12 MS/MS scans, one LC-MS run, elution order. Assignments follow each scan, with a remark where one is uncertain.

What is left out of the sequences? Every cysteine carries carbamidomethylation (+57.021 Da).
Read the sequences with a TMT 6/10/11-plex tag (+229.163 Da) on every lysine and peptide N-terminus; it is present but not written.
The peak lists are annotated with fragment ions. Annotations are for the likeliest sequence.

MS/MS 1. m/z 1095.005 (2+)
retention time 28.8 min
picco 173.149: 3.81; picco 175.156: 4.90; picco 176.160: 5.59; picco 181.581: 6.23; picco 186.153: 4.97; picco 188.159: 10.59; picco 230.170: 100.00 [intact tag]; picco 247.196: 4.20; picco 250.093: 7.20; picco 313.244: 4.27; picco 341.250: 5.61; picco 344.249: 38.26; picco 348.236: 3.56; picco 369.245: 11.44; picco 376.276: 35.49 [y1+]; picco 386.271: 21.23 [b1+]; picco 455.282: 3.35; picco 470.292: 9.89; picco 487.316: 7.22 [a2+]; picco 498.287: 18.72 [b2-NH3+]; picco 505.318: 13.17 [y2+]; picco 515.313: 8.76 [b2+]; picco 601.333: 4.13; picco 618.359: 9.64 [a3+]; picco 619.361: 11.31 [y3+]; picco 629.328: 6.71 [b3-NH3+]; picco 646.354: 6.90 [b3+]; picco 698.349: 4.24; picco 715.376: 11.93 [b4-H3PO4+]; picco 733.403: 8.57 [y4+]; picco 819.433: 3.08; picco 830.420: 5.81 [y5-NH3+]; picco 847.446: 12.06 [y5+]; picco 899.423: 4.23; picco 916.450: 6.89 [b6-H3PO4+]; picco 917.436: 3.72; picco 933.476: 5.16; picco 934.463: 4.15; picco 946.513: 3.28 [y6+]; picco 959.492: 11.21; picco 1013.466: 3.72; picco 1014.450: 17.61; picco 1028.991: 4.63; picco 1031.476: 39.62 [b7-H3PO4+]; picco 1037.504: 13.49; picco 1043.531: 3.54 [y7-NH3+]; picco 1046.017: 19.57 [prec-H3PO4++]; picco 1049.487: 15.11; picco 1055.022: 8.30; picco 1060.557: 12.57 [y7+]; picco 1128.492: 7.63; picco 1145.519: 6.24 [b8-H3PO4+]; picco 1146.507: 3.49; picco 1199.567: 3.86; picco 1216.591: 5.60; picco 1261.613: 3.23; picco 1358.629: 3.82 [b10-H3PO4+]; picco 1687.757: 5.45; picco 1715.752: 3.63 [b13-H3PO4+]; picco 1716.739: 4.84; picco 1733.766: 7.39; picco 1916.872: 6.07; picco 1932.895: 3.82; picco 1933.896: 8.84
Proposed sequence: REMS(ph)SNDNVNNNEK
Assignment confidence: high, 90%
Close rivals: REMSS(ph)NDNVNNNEK [very low, 10%]
The doubt is over which residue is modified.

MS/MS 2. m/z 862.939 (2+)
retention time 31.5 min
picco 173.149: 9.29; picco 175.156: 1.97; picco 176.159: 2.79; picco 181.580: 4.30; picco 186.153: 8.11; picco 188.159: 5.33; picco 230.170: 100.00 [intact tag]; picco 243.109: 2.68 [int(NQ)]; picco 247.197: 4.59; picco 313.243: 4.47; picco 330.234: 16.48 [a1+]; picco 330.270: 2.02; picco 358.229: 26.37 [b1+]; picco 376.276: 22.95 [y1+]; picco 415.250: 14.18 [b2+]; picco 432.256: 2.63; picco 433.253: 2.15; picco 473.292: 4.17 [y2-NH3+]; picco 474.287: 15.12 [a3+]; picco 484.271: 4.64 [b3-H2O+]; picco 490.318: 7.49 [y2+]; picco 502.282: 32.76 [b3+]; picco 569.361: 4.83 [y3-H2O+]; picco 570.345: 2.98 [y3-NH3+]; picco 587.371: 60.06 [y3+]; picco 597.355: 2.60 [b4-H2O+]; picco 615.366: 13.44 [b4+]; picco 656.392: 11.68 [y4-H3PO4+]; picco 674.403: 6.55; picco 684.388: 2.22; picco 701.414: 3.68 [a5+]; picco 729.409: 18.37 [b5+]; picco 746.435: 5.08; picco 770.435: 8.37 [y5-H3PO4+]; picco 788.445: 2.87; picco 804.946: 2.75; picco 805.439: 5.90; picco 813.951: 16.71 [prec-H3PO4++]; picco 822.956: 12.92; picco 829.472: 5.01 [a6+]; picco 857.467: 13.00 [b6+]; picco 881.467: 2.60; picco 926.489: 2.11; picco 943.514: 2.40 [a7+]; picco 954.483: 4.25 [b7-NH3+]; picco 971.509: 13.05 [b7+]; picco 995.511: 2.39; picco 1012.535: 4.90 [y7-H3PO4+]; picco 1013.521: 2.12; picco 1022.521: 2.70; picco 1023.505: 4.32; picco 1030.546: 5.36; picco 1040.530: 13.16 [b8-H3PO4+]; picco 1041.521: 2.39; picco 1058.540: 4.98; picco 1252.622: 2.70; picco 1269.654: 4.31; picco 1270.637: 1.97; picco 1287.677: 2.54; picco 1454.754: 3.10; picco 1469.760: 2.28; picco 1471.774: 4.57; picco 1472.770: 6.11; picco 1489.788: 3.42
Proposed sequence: QGSINQNS(ph)PNK
Assignment confidence: very high, 99%

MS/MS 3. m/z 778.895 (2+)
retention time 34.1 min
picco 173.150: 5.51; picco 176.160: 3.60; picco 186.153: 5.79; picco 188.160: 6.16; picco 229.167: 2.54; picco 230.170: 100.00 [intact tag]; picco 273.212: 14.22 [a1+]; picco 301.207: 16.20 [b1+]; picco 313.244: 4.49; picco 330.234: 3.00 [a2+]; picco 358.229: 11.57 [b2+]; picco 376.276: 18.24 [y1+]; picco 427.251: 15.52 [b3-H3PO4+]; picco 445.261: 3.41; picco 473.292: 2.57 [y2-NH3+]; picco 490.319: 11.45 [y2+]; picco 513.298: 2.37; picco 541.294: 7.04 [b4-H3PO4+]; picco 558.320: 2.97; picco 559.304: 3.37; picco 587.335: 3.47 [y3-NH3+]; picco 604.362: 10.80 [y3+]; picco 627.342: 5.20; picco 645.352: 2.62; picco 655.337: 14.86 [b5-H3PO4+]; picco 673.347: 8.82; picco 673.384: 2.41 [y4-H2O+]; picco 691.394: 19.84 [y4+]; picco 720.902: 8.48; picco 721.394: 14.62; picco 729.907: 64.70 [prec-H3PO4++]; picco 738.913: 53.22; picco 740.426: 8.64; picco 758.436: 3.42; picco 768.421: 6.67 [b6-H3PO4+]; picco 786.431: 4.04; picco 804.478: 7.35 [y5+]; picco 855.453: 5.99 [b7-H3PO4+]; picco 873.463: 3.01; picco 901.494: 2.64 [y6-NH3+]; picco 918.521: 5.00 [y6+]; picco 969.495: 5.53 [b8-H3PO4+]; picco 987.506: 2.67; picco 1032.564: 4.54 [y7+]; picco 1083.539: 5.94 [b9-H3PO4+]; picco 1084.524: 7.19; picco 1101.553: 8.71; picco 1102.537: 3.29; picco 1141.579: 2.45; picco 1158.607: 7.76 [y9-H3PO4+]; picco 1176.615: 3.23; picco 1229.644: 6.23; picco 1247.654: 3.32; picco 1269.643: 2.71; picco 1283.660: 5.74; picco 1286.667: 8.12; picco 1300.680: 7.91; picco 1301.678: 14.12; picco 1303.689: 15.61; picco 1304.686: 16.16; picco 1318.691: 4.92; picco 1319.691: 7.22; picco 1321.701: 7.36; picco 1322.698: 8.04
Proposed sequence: AGS(ph)NNLSNNK
Assignment confidence: very high, 99%

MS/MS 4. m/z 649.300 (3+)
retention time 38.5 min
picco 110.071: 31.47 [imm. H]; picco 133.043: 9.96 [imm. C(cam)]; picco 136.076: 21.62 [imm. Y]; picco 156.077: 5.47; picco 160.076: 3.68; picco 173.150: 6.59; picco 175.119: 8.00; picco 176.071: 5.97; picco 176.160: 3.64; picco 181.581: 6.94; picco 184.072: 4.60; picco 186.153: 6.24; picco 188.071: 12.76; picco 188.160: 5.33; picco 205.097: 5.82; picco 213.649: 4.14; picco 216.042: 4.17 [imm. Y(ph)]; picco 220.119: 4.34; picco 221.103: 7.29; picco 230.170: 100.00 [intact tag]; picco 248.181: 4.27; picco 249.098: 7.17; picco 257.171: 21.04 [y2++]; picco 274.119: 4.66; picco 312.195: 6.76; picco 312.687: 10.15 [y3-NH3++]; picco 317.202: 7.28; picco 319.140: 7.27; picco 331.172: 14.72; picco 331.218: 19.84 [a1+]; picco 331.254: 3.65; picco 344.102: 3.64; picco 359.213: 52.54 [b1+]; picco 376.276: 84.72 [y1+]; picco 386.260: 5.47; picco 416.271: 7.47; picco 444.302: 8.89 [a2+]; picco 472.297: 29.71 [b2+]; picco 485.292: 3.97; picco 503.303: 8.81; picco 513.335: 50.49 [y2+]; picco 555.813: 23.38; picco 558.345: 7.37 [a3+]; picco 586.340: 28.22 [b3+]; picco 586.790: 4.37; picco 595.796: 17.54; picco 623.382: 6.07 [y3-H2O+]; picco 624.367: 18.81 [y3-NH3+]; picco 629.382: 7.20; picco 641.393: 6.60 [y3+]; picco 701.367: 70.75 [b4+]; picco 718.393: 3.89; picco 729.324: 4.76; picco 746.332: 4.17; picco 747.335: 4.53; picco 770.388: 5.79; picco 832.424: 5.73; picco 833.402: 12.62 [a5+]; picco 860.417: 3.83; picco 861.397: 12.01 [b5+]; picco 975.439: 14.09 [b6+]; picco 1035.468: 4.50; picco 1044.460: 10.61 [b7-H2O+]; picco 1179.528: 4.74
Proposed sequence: ELNDCNSY(ph)QHK
Assignment confidence: low, 55%
Close rivals: ELNDCNS(ph)YQHK [low, 40%]
The doubt is over which residue is modified.

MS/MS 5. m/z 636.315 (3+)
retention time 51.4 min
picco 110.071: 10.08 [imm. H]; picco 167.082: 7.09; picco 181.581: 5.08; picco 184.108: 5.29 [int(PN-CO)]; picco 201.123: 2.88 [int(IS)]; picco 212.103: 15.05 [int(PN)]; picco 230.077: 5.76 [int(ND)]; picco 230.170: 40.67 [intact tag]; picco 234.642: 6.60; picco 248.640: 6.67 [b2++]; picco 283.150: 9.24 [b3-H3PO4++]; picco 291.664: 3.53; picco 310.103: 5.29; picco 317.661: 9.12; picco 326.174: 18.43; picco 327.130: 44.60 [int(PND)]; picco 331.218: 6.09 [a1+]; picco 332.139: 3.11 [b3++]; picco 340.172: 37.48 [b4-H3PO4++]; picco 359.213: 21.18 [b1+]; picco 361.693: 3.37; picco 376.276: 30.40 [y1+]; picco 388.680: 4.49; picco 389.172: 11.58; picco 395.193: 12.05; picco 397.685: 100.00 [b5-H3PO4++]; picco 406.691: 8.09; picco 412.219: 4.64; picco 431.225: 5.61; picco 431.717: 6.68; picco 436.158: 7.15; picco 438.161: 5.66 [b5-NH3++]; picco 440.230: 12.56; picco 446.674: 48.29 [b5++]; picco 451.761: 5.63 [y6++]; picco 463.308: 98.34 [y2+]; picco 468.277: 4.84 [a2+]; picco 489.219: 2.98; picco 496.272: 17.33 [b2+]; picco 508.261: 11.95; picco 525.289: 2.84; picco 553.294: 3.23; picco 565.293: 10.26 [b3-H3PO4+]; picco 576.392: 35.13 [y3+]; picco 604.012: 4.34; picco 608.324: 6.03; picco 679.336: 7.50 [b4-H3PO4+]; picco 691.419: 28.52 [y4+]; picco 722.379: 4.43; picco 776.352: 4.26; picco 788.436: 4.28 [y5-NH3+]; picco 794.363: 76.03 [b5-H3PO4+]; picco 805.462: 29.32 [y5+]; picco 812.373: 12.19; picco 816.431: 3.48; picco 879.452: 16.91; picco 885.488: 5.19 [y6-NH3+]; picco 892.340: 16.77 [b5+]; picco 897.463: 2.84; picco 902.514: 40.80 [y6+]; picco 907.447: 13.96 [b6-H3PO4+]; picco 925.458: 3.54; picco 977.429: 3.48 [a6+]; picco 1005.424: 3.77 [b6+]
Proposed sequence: EHS(ph)NDIPNDISK
Assignment confidence: very high, 99%

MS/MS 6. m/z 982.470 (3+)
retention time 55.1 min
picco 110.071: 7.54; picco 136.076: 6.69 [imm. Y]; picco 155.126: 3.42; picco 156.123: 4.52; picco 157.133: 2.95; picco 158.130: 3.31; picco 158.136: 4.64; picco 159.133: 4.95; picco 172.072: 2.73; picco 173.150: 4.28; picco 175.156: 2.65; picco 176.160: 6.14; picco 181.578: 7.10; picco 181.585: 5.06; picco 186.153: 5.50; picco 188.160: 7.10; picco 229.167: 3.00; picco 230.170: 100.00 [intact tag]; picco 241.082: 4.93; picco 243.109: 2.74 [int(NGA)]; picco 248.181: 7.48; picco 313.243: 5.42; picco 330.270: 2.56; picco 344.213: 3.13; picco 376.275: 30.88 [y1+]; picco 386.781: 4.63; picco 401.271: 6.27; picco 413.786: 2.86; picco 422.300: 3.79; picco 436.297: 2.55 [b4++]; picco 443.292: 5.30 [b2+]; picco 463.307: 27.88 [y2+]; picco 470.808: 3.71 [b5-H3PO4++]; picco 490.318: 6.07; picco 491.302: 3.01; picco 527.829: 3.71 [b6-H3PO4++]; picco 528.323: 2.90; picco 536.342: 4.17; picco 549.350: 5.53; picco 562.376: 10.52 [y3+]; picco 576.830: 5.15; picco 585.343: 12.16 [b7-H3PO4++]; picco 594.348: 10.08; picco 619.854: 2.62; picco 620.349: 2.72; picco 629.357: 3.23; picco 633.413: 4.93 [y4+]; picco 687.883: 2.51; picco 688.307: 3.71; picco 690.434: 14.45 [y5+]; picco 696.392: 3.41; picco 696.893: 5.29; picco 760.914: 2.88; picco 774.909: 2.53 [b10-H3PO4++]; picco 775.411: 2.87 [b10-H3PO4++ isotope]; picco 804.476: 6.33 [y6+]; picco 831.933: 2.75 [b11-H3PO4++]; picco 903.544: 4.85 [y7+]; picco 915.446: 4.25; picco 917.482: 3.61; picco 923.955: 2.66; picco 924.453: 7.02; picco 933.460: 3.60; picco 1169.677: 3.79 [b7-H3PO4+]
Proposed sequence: GRKAS(ph)NDSYENS(ph)DVNGAVSK
Assignment confidence: high, 95%

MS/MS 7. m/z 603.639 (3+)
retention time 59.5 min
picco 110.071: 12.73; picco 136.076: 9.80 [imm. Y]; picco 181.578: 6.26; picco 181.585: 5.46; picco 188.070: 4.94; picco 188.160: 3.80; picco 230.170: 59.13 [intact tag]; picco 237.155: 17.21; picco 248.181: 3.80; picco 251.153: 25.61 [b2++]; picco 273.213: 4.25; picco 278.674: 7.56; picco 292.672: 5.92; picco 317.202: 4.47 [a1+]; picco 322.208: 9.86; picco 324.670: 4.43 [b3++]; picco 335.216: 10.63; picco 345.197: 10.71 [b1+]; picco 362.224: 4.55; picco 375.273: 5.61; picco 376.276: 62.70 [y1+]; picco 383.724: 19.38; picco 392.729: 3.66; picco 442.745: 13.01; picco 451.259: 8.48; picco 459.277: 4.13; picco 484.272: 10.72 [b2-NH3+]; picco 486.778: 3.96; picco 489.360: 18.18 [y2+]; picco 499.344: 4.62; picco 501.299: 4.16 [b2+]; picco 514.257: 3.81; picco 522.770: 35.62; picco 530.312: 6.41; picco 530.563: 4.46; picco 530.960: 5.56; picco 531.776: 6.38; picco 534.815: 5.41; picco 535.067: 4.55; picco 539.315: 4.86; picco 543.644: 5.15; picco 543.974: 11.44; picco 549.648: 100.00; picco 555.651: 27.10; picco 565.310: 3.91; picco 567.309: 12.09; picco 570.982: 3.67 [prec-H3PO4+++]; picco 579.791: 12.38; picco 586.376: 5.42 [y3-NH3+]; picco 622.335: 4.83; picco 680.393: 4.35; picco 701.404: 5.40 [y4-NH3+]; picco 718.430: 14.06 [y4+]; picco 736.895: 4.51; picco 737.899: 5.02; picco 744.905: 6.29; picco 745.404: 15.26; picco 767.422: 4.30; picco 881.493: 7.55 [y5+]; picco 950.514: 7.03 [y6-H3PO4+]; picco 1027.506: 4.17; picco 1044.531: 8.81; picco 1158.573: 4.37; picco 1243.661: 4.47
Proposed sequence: DRM(ox)IS(ph)YDNLK
Assignment confidence: very high, 98%

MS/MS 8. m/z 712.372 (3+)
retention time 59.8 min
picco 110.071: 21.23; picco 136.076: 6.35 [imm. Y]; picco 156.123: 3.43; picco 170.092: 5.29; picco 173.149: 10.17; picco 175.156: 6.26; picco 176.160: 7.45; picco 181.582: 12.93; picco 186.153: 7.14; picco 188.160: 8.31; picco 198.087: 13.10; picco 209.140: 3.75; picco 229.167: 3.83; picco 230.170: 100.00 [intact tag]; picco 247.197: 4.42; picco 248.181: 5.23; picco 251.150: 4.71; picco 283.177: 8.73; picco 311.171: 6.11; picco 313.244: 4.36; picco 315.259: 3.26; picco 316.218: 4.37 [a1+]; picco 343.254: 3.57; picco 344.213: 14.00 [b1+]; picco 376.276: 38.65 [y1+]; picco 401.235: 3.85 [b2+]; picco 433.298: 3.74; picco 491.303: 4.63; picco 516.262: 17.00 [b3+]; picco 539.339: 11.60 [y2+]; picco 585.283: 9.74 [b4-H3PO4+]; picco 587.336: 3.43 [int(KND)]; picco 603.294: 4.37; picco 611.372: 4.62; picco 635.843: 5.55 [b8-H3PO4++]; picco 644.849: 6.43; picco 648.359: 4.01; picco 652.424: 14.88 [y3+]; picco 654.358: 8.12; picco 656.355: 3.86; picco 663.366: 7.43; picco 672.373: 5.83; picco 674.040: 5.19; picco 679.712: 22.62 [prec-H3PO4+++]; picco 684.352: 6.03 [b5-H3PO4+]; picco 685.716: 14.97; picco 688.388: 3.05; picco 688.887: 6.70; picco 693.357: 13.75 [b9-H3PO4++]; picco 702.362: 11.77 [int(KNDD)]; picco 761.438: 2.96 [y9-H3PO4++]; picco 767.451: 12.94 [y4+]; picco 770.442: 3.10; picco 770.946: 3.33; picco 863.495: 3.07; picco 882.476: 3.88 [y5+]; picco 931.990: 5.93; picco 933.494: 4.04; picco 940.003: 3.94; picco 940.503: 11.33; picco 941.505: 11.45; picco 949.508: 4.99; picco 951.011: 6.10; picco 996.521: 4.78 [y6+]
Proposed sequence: NGDS(ph)VKNDDIYK
Assignment confidence: very high, 99%

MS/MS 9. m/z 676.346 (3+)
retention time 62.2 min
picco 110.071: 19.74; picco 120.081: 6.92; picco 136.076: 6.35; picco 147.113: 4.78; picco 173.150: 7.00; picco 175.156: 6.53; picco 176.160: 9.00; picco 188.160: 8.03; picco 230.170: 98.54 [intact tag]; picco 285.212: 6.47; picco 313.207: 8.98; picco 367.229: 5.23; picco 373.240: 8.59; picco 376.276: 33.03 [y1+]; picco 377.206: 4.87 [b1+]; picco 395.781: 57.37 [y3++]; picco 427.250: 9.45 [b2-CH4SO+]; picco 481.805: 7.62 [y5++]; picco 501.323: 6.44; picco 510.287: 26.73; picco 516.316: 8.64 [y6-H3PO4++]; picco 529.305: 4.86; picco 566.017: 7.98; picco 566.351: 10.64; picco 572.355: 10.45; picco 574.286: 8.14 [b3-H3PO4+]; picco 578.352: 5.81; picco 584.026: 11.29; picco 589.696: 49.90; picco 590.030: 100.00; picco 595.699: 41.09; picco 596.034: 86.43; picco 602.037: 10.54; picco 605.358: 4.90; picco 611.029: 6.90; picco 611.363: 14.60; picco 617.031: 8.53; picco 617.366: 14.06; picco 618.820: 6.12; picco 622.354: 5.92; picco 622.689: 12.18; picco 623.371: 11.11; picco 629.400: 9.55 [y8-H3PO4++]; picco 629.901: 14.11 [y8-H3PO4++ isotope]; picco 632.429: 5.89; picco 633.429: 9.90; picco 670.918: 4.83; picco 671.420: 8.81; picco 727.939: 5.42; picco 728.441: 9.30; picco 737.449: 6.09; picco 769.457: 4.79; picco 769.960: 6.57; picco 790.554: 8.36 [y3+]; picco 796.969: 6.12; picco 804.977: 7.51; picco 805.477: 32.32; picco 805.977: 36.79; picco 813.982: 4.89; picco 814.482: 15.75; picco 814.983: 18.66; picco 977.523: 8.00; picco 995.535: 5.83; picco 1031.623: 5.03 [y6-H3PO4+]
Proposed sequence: M(ox)NT(ph)LIS(ph)GDGKK
Assignment confidence: high, 90%

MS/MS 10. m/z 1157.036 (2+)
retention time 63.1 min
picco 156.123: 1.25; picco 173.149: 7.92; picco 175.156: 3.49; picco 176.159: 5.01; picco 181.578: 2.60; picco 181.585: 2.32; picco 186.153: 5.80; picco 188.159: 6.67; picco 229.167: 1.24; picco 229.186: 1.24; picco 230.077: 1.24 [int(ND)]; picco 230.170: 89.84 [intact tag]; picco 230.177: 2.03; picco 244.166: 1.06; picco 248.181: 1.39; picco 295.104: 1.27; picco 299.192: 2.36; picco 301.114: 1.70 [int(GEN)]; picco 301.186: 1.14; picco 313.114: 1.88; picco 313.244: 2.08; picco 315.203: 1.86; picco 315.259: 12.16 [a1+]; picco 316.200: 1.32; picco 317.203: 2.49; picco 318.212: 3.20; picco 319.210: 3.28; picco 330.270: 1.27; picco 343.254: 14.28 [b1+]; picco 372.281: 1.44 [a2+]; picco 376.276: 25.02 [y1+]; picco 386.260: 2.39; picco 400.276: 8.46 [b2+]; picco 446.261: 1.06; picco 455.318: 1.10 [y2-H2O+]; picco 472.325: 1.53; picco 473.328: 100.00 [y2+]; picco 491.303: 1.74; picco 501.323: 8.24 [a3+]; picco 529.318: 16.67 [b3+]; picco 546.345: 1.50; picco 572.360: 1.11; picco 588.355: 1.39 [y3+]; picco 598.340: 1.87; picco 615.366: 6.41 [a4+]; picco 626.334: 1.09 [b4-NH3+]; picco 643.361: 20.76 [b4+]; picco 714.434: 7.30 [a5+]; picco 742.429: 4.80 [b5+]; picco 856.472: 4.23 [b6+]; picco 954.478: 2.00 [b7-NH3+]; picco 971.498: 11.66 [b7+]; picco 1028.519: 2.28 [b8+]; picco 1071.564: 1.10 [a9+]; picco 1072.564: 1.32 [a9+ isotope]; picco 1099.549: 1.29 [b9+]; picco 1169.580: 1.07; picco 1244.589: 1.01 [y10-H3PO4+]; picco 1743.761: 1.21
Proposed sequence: LGENVNDGAS(ph)ENSEDPK
Assignment confidence: low, 50%
Close rivals: LGENVNDGASENS(ph)EDPK [low, 50%]
The doubt is over which residue is modified.

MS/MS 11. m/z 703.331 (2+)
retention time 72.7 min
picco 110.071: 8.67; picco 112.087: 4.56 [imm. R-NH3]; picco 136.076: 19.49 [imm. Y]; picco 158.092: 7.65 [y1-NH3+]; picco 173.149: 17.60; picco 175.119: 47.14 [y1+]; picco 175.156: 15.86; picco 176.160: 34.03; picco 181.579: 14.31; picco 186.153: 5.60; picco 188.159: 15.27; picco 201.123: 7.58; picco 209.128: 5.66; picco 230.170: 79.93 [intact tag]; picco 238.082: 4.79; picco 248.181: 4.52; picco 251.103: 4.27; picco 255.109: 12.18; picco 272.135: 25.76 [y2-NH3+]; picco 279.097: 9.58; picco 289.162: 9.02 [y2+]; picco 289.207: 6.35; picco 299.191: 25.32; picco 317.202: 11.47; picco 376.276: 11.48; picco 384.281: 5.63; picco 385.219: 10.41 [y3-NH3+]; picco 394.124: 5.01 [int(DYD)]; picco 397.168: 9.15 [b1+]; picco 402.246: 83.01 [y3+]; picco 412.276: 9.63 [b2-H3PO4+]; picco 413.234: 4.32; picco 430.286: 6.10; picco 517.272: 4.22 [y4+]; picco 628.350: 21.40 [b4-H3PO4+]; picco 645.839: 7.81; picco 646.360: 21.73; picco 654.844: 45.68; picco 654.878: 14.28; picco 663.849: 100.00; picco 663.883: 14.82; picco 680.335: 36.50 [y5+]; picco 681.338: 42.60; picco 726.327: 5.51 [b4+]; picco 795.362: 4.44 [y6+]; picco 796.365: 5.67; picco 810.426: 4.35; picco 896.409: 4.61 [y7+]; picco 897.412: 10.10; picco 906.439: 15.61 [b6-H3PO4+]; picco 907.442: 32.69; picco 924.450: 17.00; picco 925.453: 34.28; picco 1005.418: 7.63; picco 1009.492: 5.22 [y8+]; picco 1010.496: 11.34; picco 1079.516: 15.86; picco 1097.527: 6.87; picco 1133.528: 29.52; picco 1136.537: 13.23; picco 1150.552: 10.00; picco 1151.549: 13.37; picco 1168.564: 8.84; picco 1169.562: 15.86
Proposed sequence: S(ph)LTDYDINR
Assignment confidence: very high, 98%

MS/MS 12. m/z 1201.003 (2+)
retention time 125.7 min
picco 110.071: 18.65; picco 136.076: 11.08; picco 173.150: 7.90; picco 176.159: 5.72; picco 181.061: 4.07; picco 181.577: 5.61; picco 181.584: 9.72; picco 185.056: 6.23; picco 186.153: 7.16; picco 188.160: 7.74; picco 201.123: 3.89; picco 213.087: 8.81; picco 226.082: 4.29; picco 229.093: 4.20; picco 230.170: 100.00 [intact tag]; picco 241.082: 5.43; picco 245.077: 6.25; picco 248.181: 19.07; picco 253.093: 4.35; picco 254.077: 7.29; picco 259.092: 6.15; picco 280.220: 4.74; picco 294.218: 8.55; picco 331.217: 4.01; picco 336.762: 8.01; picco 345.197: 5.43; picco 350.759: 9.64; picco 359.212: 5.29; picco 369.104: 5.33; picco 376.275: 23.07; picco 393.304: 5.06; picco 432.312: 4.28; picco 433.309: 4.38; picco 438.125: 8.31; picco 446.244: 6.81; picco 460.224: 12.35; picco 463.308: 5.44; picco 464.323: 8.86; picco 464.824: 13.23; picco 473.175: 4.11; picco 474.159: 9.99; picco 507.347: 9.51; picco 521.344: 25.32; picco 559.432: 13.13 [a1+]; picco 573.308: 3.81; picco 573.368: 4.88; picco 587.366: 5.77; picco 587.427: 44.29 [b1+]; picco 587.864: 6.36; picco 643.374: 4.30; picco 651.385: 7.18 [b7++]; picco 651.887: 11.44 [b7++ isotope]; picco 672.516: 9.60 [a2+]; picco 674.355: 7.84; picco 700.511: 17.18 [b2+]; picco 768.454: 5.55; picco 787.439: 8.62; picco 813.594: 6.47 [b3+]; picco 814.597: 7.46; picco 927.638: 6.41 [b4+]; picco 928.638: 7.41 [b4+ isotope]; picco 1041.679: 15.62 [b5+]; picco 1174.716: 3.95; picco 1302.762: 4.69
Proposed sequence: KIINNMECS(ph)DS(ph)DEDI
Assignment confidence: high, 90%

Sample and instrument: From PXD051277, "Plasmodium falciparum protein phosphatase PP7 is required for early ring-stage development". In terms of species, the sample is from Plasmodium falciparum 3D7. Experimental condition: strain: 3D7 DiCre PP7-HA:loxP; material: schizonts (saponin-lysed parasite pellet); medium: RPMI 1640 with Albumax II in human erythrocytes; extract: SMOAC phosphopeptide enrichment, basic reversed-phase fractionation; tmt channels: vehicle (DMSO) vs rapamycin-induced PP7 disruption, 5 each; fraction: fraction 4. Digestion enzyme: trypsin. MS instrument: Orbitrap Eclipse | fragmentation: HCD.